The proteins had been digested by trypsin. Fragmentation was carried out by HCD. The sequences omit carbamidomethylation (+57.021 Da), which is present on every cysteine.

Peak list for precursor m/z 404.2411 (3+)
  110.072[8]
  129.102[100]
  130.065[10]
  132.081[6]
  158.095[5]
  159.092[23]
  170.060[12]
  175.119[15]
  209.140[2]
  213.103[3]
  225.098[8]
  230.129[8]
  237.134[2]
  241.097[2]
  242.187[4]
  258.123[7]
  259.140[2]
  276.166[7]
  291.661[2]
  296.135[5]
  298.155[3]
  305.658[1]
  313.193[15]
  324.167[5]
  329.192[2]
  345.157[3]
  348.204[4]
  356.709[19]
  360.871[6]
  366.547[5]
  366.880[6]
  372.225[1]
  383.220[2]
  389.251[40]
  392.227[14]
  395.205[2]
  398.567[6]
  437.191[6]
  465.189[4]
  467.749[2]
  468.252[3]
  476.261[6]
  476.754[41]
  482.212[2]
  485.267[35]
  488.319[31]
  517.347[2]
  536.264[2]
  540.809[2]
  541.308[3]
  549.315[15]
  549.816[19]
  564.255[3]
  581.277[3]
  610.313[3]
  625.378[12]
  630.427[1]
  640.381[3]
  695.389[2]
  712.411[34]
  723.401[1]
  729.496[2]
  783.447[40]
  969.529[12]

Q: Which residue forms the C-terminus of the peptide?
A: The residue is arginine (R).

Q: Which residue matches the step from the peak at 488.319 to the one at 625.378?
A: Taking the difference yields 137.059, in agreement with histidine (H), residue mass 137.059.

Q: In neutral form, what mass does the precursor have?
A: 1209.701 Da, found by subtracting 1.00728 from the m/z and multiplying the difference by 3.

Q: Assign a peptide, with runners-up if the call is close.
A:
1. IKWASHVLTR: 99%

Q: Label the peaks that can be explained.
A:
- 110.072: immonium H
- 158.095: y_1-17
- 159.092: immonium W
- 175.119: y_1
- 209.140: int(HV-28)
- 225.098: int(SH)
- 230.129: int(WA-28)
- 237.134: int(HV)
- 242.187: b_2
- 258.123: int(WA)
- 259.140: y_2-17
- 276.166: y_2
- 296.135: int(ASH)
- 313.193: y_5(2+)
- 324.167: int(SHV)
- 345.157: int(WAS)
- 356.709: y_6(2+)
- 366.547: y_9(3+)
- 366.880: y_9(3+) iso1
- 372.225: y_3-17
- 383.220: y_7-18(2+)
- 389.251: y_3
- 392.227: y_7(2+)
- 395.205: int(ASHV)
- 398.567: precursor-17(3+)
- 476.261: y_8-18(2+)
- 476.754: y_8-17(2+)
- 482.212: int(WASH)
- 485.267: y_8(2+)
- 488.319: y_4
- 549.315: y_9(2+)
- 549.816: y_9(2+) iso1
- 625.378: y_5
- 695.389: y_6-17
- 712.411: y_6
- 723.401: b_6
- 783.447: y_7
- 969.529: y_8